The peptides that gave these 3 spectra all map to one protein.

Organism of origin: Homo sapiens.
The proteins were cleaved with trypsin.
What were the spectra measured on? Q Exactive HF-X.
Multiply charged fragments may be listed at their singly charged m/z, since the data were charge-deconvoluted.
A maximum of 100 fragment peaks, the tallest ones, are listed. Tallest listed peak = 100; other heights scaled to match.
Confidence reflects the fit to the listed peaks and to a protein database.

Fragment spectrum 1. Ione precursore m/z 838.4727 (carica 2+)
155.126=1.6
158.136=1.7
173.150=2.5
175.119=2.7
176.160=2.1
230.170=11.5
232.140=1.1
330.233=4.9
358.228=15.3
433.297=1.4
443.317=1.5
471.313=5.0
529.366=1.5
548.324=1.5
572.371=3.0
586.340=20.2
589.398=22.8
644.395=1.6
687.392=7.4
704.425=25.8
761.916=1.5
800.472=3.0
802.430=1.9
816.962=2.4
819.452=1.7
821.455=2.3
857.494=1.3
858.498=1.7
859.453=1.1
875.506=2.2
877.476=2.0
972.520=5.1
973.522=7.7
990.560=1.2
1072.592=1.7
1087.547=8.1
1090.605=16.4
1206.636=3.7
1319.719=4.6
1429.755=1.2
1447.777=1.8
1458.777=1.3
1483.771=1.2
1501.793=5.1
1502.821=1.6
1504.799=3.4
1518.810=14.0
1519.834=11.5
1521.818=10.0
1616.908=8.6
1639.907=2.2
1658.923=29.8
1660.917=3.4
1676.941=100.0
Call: [TMT6plex]-QLDTLGN[Deamidated]DK[TMT6plex]GR (prob. 99%)
Fragment annotation: {"y_4": 704.425, "y_3": 589.398, "b_3": 586.340, "y_8": 1090.605, "b_1": 358.228, "cleaved tag": 230.170, "b_8": 1087.547, "b_4": 687.392, "b_7": 972.520, "b_2": 471.313, "a_1": 330.233, "y_3-NH3": 572.371, "b_5": 800.472, "y_1": 175.119, "y_5-NH3": 802.430, "y_5": 819.452, "y_8-H2O": 1072.592, "a_2": 443.317, "b_6": 857.494, "y_2": 232.140, "y_6-NH3": 859.453}

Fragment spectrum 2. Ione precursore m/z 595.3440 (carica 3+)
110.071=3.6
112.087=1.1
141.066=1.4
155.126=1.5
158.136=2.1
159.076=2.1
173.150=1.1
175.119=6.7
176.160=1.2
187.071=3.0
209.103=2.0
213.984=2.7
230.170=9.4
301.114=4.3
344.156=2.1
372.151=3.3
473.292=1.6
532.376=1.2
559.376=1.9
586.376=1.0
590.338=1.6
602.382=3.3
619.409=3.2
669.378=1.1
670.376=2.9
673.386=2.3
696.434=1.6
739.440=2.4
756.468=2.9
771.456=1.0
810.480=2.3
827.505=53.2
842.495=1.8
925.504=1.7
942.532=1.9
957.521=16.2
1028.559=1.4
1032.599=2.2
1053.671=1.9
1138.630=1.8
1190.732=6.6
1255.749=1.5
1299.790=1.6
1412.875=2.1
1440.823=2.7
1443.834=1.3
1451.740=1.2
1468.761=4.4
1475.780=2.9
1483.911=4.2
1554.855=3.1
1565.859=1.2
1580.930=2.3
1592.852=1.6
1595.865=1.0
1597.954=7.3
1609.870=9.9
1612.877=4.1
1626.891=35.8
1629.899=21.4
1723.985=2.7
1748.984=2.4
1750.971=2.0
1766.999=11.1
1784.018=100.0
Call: GENALK[TMT6plex]DAHSK[TMT6plex]R (prob. 99%)
Fragment annotation: {"prec": 1784.018, "y_5": 827.505, "b_7": 957.521, "cleaved tag": 230.170, "y_10": 1597.954, "y_1": 175.119, "b_3": 301.114, "y_9": 1483.911, "imm H": 110.071, "b_4": 372.151, "y_3-NH3": 602.382, "y_3": 619.409, "b_2": 187.071, "y_4": 756.468, "y_4-NH3": 739.440, "y_10-NH3": 1580.930, "y_5-NH3": 810.480, "y_8": 1412.875, "a_2": 159.076, "a_4": 344.156, "y_6": 942.532, "b_6": 842.495, "y_6-NH3": 925.504, "y_7": 1299.790, "b_8": 1028.559, "y_2": 532.376, "imm R-NH3": 112.087, "int(LK[TMT6plex]D)": 586.376}

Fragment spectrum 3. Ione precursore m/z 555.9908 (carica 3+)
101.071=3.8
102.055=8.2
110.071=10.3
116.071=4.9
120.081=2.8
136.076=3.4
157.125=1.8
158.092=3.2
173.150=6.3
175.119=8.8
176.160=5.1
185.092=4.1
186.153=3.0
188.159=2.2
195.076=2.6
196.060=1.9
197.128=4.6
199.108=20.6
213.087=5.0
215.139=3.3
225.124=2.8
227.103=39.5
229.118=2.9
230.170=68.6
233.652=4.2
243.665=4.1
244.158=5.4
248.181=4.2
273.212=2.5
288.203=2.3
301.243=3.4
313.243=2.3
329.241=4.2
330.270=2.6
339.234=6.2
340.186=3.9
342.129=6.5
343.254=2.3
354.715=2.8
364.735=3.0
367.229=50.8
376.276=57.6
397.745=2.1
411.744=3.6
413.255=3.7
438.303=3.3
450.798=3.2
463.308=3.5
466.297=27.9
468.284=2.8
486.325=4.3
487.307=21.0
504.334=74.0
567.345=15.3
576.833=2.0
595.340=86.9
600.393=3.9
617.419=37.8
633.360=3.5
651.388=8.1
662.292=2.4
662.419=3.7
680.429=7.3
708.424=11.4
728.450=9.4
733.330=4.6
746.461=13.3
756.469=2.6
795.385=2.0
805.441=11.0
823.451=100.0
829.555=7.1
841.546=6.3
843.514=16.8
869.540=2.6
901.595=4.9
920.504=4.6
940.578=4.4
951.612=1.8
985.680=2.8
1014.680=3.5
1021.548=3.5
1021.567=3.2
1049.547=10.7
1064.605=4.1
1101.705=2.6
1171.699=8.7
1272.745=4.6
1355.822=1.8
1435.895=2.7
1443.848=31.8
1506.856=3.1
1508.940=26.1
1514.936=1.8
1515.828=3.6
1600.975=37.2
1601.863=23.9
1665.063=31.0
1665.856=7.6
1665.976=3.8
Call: [TMT6plex]-HVEIDPEIQK[TMT6plex] (prob. 99%)
Fragment annotation: {"b_5": 823.451, "b_3": 595.340, "y_2": 504.334, "cleaved tag": 230.170, "y_1": 376.276, "b_1": 367.229, "int(PE)": 227.103, "y_3": 617.419, "b_2": 466.297, "y_2-NH3": 487.307, "int(PE-CO)": 199.108, "y_5": 843.514, "a_3": 567.345, "y_4": 746.461, "b_4": 708.424, "b_5-H2O": 805.441, "b_7": 1049.547, "imm H": 110.071, "y_4-H2O": 728.450, "imm E": 102.055, "a_4": 680.429, "int(DPE)": 342.129, "a_1": 339.234, "y_2-NH3^2+": 244.158, "int(DP)": 213.087, "b_6": 920.504, "y_2-H2O": 486.325, "b_2^2+": 233.652, "int(DP-CO)": 185.092, "int(PEI)": 340.186, "y_3-NH3": 600.393, "imm Q": 101.071, "y_5-H2O^2+": 413.255, "a_7": 1021.548, "a_2": 438.303, "int(VE)": 229.118, "b_4^2+": 354.715}

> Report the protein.
Keratin, type II cytoskeletal 4 (KRT4, P19013).

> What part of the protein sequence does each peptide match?
HVEIDPEIQK (123-132), QLDTLGNDKGR (198-208), GENALKDAHSKR (390-401).

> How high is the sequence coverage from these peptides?
Coverage: 33 of 520 residues, 6%.